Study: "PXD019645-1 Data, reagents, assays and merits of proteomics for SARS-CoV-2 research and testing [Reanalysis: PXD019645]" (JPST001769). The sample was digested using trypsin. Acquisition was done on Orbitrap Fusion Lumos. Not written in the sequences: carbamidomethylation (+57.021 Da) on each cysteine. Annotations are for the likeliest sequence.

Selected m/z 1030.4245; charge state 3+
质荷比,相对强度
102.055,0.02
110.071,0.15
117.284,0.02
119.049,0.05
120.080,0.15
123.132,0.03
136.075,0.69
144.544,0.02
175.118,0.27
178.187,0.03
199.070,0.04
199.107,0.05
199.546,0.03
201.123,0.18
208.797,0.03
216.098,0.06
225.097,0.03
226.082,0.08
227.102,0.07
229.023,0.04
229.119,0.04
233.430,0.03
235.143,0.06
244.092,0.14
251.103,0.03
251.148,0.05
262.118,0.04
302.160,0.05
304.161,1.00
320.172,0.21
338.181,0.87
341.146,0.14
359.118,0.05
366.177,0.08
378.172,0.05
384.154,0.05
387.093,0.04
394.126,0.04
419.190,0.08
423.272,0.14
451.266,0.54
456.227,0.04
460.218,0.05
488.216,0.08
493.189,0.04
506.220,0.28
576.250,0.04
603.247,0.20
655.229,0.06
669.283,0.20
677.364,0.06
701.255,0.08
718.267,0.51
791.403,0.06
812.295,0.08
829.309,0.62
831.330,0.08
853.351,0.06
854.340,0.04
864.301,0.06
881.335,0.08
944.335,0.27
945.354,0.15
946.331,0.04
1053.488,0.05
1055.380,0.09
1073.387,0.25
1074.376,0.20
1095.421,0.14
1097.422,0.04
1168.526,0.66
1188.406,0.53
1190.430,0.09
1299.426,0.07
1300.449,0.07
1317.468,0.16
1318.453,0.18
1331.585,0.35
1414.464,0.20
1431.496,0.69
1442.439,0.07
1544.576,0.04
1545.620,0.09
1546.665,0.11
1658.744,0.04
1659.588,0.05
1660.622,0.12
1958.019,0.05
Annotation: Imm-E = 102.055 | Imm-H = 110.071 | Imm-F = 120.080 | Imm-Y = 136.075 | y1 = 175.118 | int. PE-CO = 199.107 | b2 = 201.123 | int. EN-CO = 216.098 | int. SH = 225.097 | int. EN-H2O = 226.082 | int. PE = 227.102 | int. DI = 229.119 | int. EN = 244.092 | int. YS = 251.103 | int. HI = 251.148 | int. NF = 262.118 | y2 = 304.161 | b3-H2O = 320.172 | b3 = 338.181 | int. PEN = 341.146 | int. NED = 359.118 | int. DDY = 394.126 | y3 = 419.190 | a4 = 423.272 | b4 = 451.266 | y4-H2O = 488.216 | int. DDYV = 493.189 | y4 = 506.220 | b10-NH3 2+ = 576.250 | y5 = 669.283 | b6 = 677.364 | int. PENFDD = 718.267 | b7 = 791.403 | y6-NH3 = 812.295 | y6 = 829.309 | y7 = 944.335 | b9 = 1053.488 | y8-H2O = 1055.380 | y8 = 1073.387 | b10 = 1168.526 | y9 = 1188.406 | y10-H2O = 1299.426 | b11 = 1331.585 | y11-NH3 = 1414.464 | y11 = 1431.496 | y12 = 1544.576 | b14 = 1658.744 | y13 = 1659.588
Putative peptide: ISHIPENFDDYVDINEDEDCYSDER
Certainty: 99%
Formula: C130H185N33O53S; Error: +0.0 ppm; Share of listed intensity explained: 78%; Bond coverage: 20 of 24; Neutral mass: 3088.252 Da